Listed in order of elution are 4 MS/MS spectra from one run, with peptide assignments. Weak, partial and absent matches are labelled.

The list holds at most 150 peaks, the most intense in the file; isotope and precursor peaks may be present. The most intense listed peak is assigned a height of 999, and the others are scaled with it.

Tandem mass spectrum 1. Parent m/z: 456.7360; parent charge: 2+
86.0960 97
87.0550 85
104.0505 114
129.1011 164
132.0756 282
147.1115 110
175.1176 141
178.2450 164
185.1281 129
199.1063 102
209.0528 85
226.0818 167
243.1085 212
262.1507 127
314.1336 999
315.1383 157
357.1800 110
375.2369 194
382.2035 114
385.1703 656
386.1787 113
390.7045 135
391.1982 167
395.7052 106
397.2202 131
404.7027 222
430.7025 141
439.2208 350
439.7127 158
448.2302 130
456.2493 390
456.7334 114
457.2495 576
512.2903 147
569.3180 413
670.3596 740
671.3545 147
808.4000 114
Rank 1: NQTGHISR
Confidence in the match: 0.99
Other candidates: none found
Calculated monoisotopic mass: 911.4573 Da
Precursor error: +0.1 ppm
Share of listed intensity explained: 34%
Cleavages seen: 6 of 7
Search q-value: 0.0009
Annotated peaks:
175.1176,y1 +R
262.1507,y2 +S
375.2369,y3 +I
512.2903,y4 +H
569.3180,y5 +G
670.3596,y6 +T
243.1085,b2 +NQ
390.7045,y7-H2O++
391.1982,y7-NH3++
226.0818,b2-NH3
87.0550,a1
448.2302,precursor-NH3++
456.7334,precursor++
86.0960,imm L/I

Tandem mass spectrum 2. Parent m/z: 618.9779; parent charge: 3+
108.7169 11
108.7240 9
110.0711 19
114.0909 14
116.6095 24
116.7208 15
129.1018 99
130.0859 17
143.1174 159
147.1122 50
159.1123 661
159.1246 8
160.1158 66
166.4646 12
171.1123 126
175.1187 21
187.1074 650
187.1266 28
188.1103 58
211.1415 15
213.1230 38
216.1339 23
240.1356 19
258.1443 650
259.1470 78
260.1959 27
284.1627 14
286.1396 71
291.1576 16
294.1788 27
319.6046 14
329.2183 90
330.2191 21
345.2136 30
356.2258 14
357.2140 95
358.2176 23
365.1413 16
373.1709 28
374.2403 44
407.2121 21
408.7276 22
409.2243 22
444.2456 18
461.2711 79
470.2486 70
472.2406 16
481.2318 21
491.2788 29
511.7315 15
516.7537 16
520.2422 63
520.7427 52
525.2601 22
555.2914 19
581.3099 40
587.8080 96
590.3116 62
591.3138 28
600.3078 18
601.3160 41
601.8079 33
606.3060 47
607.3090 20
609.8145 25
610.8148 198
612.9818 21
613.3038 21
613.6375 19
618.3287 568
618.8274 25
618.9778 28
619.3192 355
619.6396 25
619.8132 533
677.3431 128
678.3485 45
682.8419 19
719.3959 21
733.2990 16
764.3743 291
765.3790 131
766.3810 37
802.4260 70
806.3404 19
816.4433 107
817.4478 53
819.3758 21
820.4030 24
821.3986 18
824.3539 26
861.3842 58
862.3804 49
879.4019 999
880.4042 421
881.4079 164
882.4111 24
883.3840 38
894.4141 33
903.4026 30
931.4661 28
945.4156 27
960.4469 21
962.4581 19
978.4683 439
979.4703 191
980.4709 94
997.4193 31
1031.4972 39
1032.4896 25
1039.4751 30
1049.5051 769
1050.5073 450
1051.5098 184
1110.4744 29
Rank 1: SKEVHTNQDPLDVSASK
Confidence in the match: 0.90
Other candidates: none found
Calculated monoisotopic mass: 1853.9119 Da
Precursor error: -0.0 ppm
Share of listed intensity explained: 8%
Cleavages seen: 9 of 16
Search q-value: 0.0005
Annotated peaks:
147.1122,y1 +K
491.2788,y5
606.3060,y6 +D
719.3959,y7 +L
816.4433,y8 +P
408.7276,y8++
931.4661,y9 +D
820.4030,y15++
216.1339,b2 +SK
444.2456,b4 +EV
581.3099,b5 +H
291.1576,b5++
1039.4751,b9
520.2422,b9++
129.1018,y1-H2O
130.0859,y1-NH3
511.7315,b9-NH3++
612.9818,precursor-H2O+++
613.3038,precursor-NH3+++
618.9778,precursor+++
110.0711,imm H
520.7427,b9++ isotope
607.3090,y6 isotope
613.6375,precursor-NH3+++ isotope
817.4478,y8 isotope

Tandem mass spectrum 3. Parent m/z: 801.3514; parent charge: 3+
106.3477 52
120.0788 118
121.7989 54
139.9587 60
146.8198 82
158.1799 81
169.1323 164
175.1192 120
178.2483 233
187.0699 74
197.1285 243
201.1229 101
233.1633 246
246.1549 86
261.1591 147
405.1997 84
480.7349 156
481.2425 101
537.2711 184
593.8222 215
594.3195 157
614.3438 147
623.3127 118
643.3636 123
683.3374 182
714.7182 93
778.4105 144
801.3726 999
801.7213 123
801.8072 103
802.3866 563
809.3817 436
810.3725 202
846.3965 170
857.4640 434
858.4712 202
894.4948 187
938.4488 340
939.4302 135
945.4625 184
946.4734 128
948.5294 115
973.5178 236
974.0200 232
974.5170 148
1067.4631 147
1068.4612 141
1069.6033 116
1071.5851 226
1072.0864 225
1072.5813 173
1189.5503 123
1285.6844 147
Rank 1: [Acetyl]-AFVHWYVGEGM[Oxidation]EEGEFTEAR
Confidence in the match: 0.30
Other candidates: none found
Annotated peaks:
175.1192,y1 +R
246.1549,y2 +A
623.3127,y5 +FTE
809.3817,y7 +GE
405.1997,y7++
1067.4631,y9 +EE
683.3374,b5
846.3965,b6 +Y
945.4625,b7 +V
120.0788,imm F
946.4734,b7 isotope
1068.4612,y9 isotope

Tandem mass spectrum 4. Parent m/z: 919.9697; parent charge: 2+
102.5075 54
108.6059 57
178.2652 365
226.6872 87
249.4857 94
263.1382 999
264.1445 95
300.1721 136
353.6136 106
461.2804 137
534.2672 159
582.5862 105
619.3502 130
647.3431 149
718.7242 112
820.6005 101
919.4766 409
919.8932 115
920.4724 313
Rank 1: LWYAILQAQTETGTPF
Confidence in the match: 0.90
Other candidates: none found
Calculated monoisotopic mass: 1837.9251 Da
Precursor error: -0.1 ppm
Share of listed intensity explained: 41%
Cleavages seen: 4 of 15
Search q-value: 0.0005
Annotated peaks:
263.1382,y2 +PF
300.1721,b2 +LW
534.2672,b4 +YA
647.3431,b5 +I
264.1445,y2 isotope

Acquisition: Recorded for this sample: organism: Saccharomyces cerevisiae. Proteolysis: trypsin. Fragmentation by HCD.